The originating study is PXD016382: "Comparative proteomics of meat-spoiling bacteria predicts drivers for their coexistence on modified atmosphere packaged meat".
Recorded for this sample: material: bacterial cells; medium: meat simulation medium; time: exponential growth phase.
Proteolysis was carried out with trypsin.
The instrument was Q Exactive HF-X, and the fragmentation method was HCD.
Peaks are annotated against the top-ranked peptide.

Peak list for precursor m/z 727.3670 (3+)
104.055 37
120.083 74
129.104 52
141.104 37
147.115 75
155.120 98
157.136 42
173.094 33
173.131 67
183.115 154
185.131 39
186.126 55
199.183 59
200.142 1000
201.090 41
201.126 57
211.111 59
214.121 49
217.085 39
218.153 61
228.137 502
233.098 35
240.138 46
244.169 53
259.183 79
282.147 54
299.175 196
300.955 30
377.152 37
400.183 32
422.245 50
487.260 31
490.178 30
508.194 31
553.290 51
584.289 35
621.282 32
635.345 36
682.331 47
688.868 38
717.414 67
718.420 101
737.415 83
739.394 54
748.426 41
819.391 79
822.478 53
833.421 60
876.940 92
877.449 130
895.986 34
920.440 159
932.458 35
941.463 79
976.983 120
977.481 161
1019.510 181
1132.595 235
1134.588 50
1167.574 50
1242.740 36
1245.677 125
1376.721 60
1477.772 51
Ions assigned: a2 = 200.142, b2 = 228.137, y10 = 1132.595, b3 = 299.175, y9 = 1019.510, y18²⁺ iso1 = 977.481, y8 = 920.440, y3²⁺ = 183.115, y16²⁺ iso1 = 877.449, y11 = 1245.677, y18²⁺ = 976.983, y16²⁺ = 876.940, y7 = 819.391, y17²⁺ = 941.463, y1 = 147.115, F immonium = 120.083, y2 = 218.153, y12 = 1376.721, y15²⁺ = 833.421, b2-NH3 = 211.111, y2-NH3 = 201.126, b3-NH3 = 282.147, y13²⁺ = 739.394, y1-H2O = 129.104, y5 = 553.290, y13 = 1477.772, y4 = 422.245, y6 = 682.331, internal-LA-CO = 157.136, internal-AE = 201.090, internal-LA = 185.131, internal-ES = 217.085, y12²⁺ = 688.868, internal-SGMT = 377.152, M immonium = 104.055, internal-MT = 233.098, y17-H2O²⁺ = 932.458, internal-AE-CO = 173.094
First choice: NLAESGMTMIIVTHEMGFAK (prob. 0.99)
Modifications: none; Chemical formula: C94H154N24O29S3; Theoretical neutral mass: 2179.0476 Da; Share of listed intensity explained: 77%; Cleavages seen: 17 of 19; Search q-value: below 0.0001; Residues whose order the peaks leave open: N1-L2, G6-M7